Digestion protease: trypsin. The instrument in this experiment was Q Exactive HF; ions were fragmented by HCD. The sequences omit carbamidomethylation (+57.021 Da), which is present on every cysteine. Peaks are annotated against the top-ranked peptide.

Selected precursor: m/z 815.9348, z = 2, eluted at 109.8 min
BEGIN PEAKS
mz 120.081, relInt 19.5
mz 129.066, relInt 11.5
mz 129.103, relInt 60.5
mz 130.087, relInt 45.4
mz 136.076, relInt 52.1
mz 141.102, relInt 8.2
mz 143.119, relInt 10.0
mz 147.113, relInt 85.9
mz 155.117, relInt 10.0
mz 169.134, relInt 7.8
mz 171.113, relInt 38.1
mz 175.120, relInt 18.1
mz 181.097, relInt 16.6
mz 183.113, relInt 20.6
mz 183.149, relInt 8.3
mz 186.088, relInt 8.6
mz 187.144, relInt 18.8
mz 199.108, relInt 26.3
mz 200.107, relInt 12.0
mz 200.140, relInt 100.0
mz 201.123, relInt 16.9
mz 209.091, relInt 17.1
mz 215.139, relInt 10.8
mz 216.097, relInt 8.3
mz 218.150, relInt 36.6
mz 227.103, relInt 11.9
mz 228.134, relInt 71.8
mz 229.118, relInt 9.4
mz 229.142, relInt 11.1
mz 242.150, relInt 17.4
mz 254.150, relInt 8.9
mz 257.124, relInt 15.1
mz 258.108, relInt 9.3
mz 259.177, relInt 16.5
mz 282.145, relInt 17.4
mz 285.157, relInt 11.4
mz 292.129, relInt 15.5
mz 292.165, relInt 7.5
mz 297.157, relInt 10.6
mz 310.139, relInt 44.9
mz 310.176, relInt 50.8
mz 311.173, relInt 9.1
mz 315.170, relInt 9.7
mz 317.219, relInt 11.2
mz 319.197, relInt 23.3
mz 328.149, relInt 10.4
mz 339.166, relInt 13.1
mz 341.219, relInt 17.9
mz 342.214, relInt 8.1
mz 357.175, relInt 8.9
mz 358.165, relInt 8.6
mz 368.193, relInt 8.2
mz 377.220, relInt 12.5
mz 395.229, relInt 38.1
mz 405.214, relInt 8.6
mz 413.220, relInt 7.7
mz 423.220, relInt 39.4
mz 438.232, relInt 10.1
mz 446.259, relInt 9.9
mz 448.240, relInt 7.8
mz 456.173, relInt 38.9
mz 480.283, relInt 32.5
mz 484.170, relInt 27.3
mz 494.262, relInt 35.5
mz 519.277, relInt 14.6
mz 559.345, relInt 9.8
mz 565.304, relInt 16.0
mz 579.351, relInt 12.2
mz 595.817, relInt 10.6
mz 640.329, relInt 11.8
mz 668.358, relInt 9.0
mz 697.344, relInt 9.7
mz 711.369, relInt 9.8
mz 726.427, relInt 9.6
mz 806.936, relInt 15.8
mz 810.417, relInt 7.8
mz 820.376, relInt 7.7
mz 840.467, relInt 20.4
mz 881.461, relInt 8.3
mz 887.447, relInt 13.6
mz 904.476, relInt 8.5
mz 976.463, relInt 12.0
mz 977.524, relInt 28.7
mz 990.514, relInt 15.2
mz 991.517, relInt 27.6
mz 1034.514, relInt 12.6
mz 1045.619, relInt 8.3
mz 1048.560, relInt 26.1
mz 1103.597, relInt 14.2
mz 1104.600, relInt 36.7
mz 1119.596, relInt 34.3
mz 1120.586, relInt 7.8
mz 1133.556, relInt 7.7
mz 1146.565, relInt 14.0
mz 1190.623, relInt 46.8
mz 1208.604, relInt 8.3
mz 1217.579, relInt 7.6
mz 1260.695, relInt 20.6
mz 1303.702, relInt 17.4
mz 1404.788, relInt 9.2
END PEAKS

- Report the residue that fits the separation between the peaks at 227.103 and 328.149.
  Measured gap 101.046 versus residue mass 101.048: a match to threonine (T).

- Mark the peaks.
  147.113 is y1+ +K; 310.176 is y2+ +Y; 480.283 is y4+ +GL; 579.351 is y5+ +V; 726.427 is y6+ +F; 840.467 is y7+ +N; 977.524 is y8+ +H; 1048.560 is y9+ +A; 1119.596 is y10+ +A; 1190.623 is y11+ +A; 595.817 is y11++; 1303.702 is y12+ +L; 1404.788 is y13+ +T; 227.103 is b2+ +EP; 328.149 is b3+ +T; 1208.604 is b12+; 129.103 is y1-H2O+; 130.087 is y1-NH3+; 292.165 is y2-H2O+; 209.091 is b2-H2O+; 310.139 is b3-H2O+; 423.220 is b4-H2O+; 494.262 is b5-H2O+; 565.304 is b6-H2O+; 887.447 is b9-H2O+; 1034.514 is b10-H2O+; 199.108 is a2+; 806.936 is parent-H2O++; 120.081 is imm. F; 136.076 is imm. Y

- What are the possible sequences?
  EPTLAAAHNFVGLYK
Certainty: 99%

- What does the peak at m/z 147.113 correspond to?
  You are looking at y1+ at m/z 147.113, which corresponds to the last residue (K), charge 1+.

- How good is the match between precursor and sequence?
  Error in ppm: +2.2 (calculated m/z 815.9330).